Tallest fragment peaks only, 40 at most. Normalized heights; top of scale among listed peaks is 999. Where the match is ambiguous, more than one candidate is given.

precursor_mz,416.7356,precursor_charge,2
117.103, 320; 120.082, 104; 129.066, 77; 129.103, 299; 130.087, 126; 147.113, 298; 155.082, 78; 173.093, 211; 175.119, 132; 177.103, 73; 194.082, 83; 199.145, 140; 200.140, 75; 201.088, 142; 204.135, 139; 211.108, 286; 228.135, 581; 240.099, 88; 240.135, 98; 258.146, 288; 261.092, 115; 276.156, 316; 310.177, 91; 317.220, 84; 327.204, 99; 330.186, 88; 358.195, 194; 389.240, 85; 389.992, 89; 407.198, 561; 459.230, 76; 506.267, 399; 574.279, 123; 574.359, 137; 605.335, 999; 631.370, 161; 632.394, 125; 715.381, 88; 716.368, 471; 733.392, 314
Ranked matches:
1. VQVVMEK: 0.99
Calculated monoisotopic mass: 831.4524 Da
Precursor mass error: +5.1 ppm
Bond coverage: 6 of 6
Source protein: Phosphatidylinositol 3,4,5-trisphosphate 3-phosphatase TPTE2 (TPTE2, Q6XPS3)
Observed mass: 831.457 Da
Residues whose order the peaks leave open: none
Peaks accounted for:
117.103, 320 <?>; 120.082, 104 <?>; 129.066, 77 <?>; 129.103, 299 <y(1)-H2O>; 130.087, 126 <y(1)-NH3>; 147.113, 298 <y(1)>; 155.082, 78 <?>; 173.093, 211 <?>; 175.119, 132 <?>; 177.103, 73 <?>; 194.082, 83 <?>; 199.145, 140 <VV internal>; 200.140, 75 <a(2)>; 201.088, 142 <?>; 204.135, 139 <?>; 211.108, 286 <b(2)-NH3>; 228.135, 581 <b(2)>; 240.099, 88 <?>; 240.135, 98 <?>; 258.146, 288 <y(2)-H2O>; 261.092, 115 <ME internal>; 276.156, 316 <y(2)>; 310.177, 91 <b(3)-NH3>; 317.220, 84 <?>; 327.204, 99 <b(3)>; 330.186, 88 <VVM internal>; 358.195, 194 <y(6)-H2O²⁺>; 389.240, 85 <?>; 389.992, 89 <?>; 407.198, 561 <y(3)>; 459.230, 76 <VVME internal>; 506.267, 399 <y(4)>; 574.279, 123 <?>; 574.359, 137 <?>; 605.335, 999 <y(5)>; 631.370, 161 <?>; 632.394, 125 <?>; 715.381, 88 <y(6)-H2O>; 716.368, 471 <y(6)-NH3>; 733.392, 314 <y(6)>

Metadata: The sample comes from Homo sapiens. The digestion used trypsin. Precursor fragmentation: HCD.